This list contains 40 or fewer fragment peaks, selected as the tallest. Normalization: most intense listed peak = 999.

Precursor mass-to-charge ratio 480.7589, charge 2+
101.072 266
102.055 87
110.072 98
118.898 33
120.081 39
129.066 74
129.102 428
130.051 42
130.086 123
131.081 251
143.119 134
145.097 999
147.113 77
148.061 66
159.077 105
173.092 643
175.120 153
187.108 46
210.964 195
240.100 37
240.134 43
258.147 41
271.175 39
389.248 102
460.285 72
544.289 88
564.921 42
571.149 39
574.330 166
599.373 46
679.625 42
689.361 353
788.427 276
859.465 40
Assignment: TAVDNATIR
Match probability: 0.99
Formula: C39H69N13O15; Error: -0.4 ppm; Intensity explained: 54%; Bonds covered: 7 of 8; Taxon: Cupriavidus necator; Precursor neutral mass: 959.503 Da
What each peak is:
101.072 266 unknown
102.055 87 unknown
110.072 98 unknown
118.898 33 unknown
120.081 39 unknown
129.066 74 unknown
129.102 428 unknown
130.051 42 unknown
130.086 123 unknown
131.081 251 unknown
143.119 134 unknown
145.097 999 a2
147.113 77 unknown
148.061 66 unknown
159.077 105 unknown
173.092 643 b2
175.120 153 y1
187.108 46 unknown
210.964 195 unknown
240.100 37 unknown
240.134 43 unknown
258.147 41 unknown
271.175 39 y2-NH3
389.248 102 y3
460.285 72 y4
544.289 88 unknown
564.921 42 unknown
571.149 39 unknown
574.330 166 y5
599.373 46 unknown
679.625 42 unknown
689.361 353 y6
788.427 276 y7
859.465 40 y8

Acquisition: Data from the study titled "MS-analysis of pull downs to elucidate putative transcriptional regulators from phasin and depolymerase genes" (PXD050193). The sample was taken from Cupriavidus necator H16. Sample details: strain: Re2058/pCB113 (derived from H16); material: promoter pull-down eluate from crude protein extract; medium: mineral salts medium with canola oil and urea; treatment: promoter DNA pull-down. The protease here was trypsin. Spectra from Q Exactive HF. Note that fragments of known charge are reported as if singly charged.